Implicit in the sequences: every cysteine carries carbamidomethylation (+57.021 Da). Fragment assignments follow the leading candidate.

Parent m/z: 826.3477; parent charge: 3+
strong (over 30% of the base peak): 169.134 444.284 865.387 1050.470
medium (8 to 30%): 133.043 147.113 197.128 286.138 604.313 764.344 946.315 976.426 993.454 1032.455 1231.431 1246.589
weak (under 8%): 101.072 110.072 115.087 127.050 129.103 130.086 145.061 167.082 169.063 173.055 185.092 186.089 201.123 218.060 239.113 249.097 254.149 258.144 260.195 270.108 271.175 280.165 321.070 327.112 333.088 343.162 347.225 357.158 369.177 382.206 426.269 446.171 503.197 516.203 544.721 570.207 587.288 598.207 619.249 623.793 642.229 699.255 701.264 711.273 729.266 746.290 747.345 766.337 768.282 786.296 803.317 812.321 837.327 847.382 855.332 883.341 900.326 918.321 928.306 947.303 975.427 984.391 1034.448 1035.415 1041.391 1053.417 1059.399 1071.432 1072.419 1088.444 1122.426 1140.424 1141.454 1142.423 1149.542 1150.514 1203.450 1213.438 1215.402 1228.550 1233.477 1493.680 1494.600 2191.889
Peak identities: 147.113 y1+; 260.195 y2+; 347.225 y3+; 444.284 y4+; 604.313 y5+; 764.344 y6+; 865.387 y7+; 993.454 y8+; 1050.470 y9+; 1149.542 y10+; 1246.589 y11+; 623.793 y11++; 1493.680 y13+; 747.345 y13++; 2191.889 y19+; 173.055 b2+; 286.138 b3+; 343.162 b4+; 503.197 b5+; 746.290 b7+; 883.341 b8+; 984.391 b9+; 1071.432 b10+; 1231.431 b11+; 129.103 y1-H2O+; 130.086 y1-NH3+; 426.269 y4-H2O+; 587.288 y5-NH3+; 847.382 y7-H2O+; 975.427 y8-H2O+; 976.426 y8-NH3+; 1032.455 y9-H2O+; 1053.417 b10-H2O+; 1213.438 b11-H2O+; 145.061 a2+; 258.144 a3+; 1203.450 a11+; 167.082 internal PS-H2O; 169.134 internal PV-CO; 185.092 internal PS; 186.089 internal GQ; 197.128 internal PV; 201.123 internal SL; 218.060 internal GC; 239.113 internal HT; 254.149 internal PVG; 321.070 internal CC; 333.088 internal GCD; 357.158 internal CPV; 382.206 internal PVGQ; 446.171 internal DIGC; 101.072 immonium Q; 110.072 immonium H; 133.043 immonium C(cam)
Best match: GDIGCDQHTSCPVGQTCCPSLK
Probability: 0.99
Monoisotopic mass: 2476.0240 Da
Error: -1.1 ppm
Matched intensity: 77%
Protein match: Progranulin (Grn, P23785)
Position in protein: 437-458
Species: Rattus norvegicus

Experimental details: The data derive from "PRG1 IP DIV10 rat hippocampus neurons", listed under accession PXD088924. The sample was sourced from Rattus norvegicus. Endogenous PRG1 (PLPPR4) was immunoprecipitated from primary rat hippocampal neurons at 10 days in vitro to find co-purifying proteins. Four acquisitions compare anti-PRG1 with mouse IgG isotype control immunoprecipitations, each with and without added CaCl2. Experimental condition: material: primary hippocampal neurons, immunoprecipitate; time: 10 days in vitro. The peptides come from proteins digested with trypsin. Measured on Q Exactive HF-X. The peak lists were processed by MaxQuant, which moves fragments of known charge to their 1+ m/z.